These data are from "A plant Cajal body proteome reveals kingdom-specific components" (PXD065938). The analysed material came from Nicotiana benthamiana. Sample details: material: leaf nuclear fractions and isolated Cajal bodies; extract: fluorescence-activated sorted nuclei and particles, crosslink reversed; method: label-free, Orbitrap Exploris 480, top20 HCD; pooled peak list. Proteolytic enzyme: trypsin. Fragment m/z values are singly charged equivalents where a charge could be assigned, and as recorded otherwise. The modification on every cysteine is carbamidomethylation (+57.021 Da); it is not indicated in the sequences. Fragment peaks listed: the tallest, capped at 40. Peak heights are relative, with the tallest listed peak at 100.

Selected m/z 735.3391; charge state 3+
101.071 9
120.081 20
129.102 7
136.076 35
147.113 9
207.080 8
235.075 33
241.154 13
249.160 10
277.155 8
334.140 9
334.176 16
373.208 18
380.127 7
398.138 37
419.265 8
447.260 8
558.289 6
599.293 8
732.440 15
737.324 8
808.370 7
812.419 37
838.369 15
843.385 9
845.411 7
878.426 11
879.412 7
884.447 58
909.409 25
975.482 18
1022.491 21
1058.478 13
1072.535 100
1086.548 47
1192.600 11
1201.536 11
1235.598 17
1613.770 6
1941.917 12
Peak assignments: 147.113 [y1 +K], 373.208 [y3 +PE], 558.289 [y5 +GQ], 884.447 [y8 +PTQ], 1941.917 [y18], 129.102 [y1-H2O], 101.071 [immonium Q], 120.081 [immonium F]
Top candidate: FDPPEGFSIDNTPTQGQPEK (confidence 0.90)
Chemical formula: C97H142N24O35
Calculated monoisotopic mass: 2203.0069 Da
Mass error: -5.2 ppm
Explained intensity: 19%
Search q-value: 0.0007
Stretches of unproven order: F1-D2, P3-T12, P13-Q15, G16-Q17, P18-E19